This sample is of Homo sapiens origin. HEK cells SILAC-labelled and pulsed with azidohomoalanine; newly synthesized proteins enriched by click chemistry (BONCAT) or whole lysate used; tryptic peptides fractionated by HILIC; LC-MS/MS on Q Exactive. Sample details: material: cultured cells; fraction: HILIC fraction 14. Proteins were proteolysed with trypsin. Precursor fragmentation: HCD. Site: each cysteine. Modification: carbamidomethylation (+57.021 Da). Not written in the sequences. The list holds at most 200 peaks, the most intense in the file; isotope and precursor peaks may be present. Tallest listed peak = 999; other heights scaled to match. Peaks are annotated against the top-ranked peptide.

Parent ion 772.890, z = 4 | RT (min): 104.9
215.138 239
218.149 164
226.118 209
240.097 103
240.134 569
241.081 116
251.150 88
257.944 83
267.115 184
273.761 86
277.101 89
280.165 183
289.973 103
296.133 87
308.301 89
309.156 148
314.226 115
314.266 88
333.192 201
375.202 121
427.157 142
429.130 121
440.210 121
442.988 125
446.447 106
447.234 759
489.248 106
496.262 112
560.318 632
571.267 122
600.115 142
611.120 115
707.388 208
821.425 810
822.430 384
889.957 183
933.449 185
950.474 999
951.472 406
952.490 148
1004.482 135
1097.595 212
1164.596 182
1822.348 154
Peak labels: [(333.192, "y2 +WK"), (447.234, "y3 +N"), (560.318, "y4 +L"), (707.388, "y5 +F"), (821.425, "y6 +N"), (950.474, "y7 +E"), (1164.596, "y9 +TI"), (933.449, "y7-NH3"), (240.134, "b2-H2O"), (440.210, "b4-H2O"), (1004.482, "b18-NH3++"), (215.138, "internal-TI"), (296.133, "internal-HGT"), (375.202, "internal-NFL"), (489.248, "internal-NFLN"), (822.430, "y6 isotope"), (951.472, "y7 isotope")]
ID: EKEAEEAEKQLFHGTPVTIENFLNWK selected as M+1
Certainty: 85%
Other candidates: EKEAEEAEKQ[Deamidated]LFHGTPVTIENFLNWK (5%)
The extra dalton could be deamidation or an isotope peak.
Modifications: none | Elemental formula: C140H211N35O44 | Calculated monoisotopic mass: 3086.5349 Da | Backbone bonds with an ion: 7 of 25 | Protein: RWD domain-containing protein 1 (RWDD1, Q9H446) | Protein positions: 130-155 | Species: Homo sapiens | Neutral mass: 3087.531 Da (M+1 peak)